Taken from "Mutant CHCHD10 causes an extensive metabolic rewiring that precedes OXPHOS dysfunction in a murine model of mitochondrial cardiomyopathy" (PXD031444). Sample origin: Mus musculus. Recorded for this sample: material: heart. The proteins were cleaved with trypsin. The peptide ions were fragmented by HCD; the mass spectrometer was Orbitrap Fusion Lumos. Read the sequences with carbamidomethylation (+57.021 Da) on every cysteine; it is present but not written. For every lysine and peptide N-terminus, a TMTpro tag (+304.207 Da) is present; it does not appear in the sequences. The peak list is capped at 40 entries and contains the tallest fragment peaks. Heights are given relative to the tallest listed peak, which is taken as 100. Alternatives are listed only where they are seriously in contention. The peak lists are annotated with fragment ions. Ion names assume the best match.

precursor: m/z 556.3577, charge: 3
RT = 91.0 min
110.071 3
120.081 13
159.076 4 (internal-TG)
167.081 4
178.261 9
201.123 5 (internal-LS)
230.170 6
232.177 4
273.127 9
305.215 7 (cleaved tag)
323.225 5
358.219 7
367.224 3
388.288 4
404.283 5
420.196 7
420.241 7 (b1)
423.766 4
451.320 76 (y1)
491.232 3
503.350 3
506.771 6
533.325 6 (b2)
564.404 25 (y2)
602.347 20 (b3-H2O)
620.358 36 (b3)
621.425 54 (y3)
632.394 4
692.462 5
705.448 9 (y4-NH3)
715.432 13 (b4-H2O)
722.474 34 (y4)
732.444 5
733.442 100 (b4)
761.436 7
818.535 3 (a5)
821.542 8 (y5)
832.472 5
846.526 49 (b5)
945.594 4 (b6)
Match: DLSLIVTGLK
Certainty: 99%
Also possible: none
PTMs: only the fixed ones | Theoretical neutral mass: 1666.0526 Da | Bonds covered: 9 of 9 | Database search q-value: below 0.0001 | From protein: Titin (Ttn, A2ASS6) | Location: 20644-20653